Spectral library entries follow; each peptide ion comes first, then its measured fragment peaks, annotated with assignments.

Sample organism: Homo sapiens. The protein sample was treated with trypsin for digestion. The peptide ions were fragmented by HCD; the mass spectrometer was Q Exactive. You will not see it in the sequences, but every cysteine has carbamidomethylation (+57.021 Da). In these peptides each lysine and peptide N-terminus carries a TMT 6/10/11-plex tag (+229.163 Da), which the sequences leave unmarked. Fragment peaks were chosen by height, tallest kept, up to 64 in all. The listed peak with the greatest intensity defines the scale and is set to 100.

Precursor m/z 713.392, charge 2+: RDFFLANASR
120.081 9 F immonium
158.092 14 y1-NH3
173.150 6
175.119 29 y1
175.156 4
186.087 6 AN internal
230.170 43 intact tag
245.124 8 y2-NH3
248.181 9
343.254 3
344.249 22
369.245 4
376.276 21
384.223 7
386.271 14 b1
403.299 3
408.234 17
440.767 7
465.739 33
472.297 9
484.272 13 b2-NH3
490.280 11 b6++
501.298 10 b2
518.269 8 y5
547.303 17 b7++
562.341 3
582.821 8 b8++
625.818 7
631.345 16
635.339 7
648.387 3
652.263 11
658.380 4
674.865 7
680.899 7
683.376 13
692.382 10
695.875 7
704.387 12 prec-H2O++
704.881 100 prec-NH3++
750.418 3
767.442 3
778.413 23 y7
819.450 3
880.525 3
890.489 3
891.491 13 b5-NH3
925.489 26 y8
962.531 8 b6-NH3
979.554 7 b6
1023.492 3 y9-NH3
1040.516 25 y9
1093.601 8 b7
1136.641 3 a8
1164.636 3 b8
1208.621 7
1211.621 3
1223.673 7
1250.634 3
1251.628 17
1254.635 6
1268.669 3
1269.661 7
1270.655 7
Conf.: 99%

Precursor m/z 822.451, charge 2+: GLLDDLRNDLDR
120.081 9
136.076 8
158.093 7 y1-NH3
175.119 100 y1
176.160 6
188.160 6
201.123 6
230.170 55 intact tag
248.181 25
259.197 6 a1
287.191 20 b1
290.146 6 y2
372.281 19 a2
376.277 19
385.220 15 y3-H2O
400.276 23 b2
403.230 47 y3
451.247 19 y7++
499.262 15 DLRN internal
508.761 8 y8++
513.360 13 b3
518.258 6 y4
530.387 7
614.289 12 y5-H2O
615.278 7 y5-NH3
621.338 19 b9++
628.387 53 b4
632.300 8 y5
671.430 6
726.389 7 b11-H2O++
727.374 35
735.394 47 b11++
743.415 84 b5
743.895 6
744.404 28
745.387 9
783.431 9
792.433 30
795.927 7
801.440 9
804.440 10
804.934 25
805.426 16
813.444 43 prec-H2O++
813.939 53 prec-NH3++
841.455 12
842.392 15
866.451 8
883.476 15 y7-H2O
884.458 15 y7-NH3
901.485 10 y7
956.480 7
998.499 6 y8-H2O
999.491 8 y8-NH3
1169.686 7
1224.643 14 b9-NH3
1241.674 26 b9
1295.627 6
1312.650 14
1315.667 6
1426.729 9
1451.755 10
1452.736 8
1469.776 29 b11
Conf.: 99%

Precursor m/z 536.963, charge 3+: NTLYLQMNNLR
120.081 4
136.076 70 Y immonium
149.045 6
158.092 7 y1-NH3
167.055 19
167.081 9
175.119 37 y1
200.140 4
222.642 5
229.093 8 NN internal
230.170 30 intact tag
239.095 7
242.149 6 LQ internal
246.091 6 MN internal
248.180 12
249.160 7
257.161 4
271.176 4 y2-NH3
281.050 6
288.203 9 y2
299.061 71
315.259 4
316.218 4 a1
343.254 7
344.213 22 b1
344.976 11
359.028 9
368.192 4
376.275 9
379.192 8
385.218 7 y3-NH3
401.234 13
402.246 6 y3
415.036 10
417.266 22 a2
427.250 11 b2-H2O
445.260 96 b2
471.164 4
486.322 5
488.318 7
499.260 10 y4-NH3
514.317 16
516.288 22 y4
530.349 22 a3
540.333 11 b3-H2O
558.344 100 b3
585.382 7
617.381 4
630.302 4 y5-NH3
647.329 54 y5
686.430 11
693.412 17 a4
721.407 74 b4
730.445 5
757.375 6
758.360 24 y6-NH3
775.387 44 y6
799.511 8
834.491 7 b5
853.433 4
871.447 4 y7-NH3
888.471 17 y7
915.567 10
918.573 7
Conf.: 99%

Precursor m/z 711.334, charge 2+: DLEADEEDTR
144.077 2
158.093 7 y1-NH3
173.150 1
175.119 15 y1
188.160 2
217.118 1
230.170 16 intact tag
232.141 5
241.130 2
245.076 1 DE internal
248.181 4
259.140 8 y2-NH3
273.213 7
276.151 2
276.167 100 y2
345.197 20 b1
374.167 1 y3-NH3
376.276 2
391.193 4 y3
430.287 4 a2
458.282 8 b2
520.237 4 y4
559.330 5 a3
587.324 18 b3
649.279 14 y5
658.362 5 b4
679.866 1
689.321 1
694.283 1
773.389 27 b5
776.148 1
780.128 1
835.343 4 y7
846.834 1
860.501 1
902.431 7 b6
964.384 1 y8
966.873 1
989.408 1
1003.479 1 a7
1031.468 6 b7
1034.191 1
1067.133 1
1077.473 9 y9
1088.854 1
1092.222 1
1118.349 1
1146.500 21 b8
1192.490 4
1231.511 1
1263.531 2
1264.531 9
1267.542 4
1291.534 1
Conf.: 99%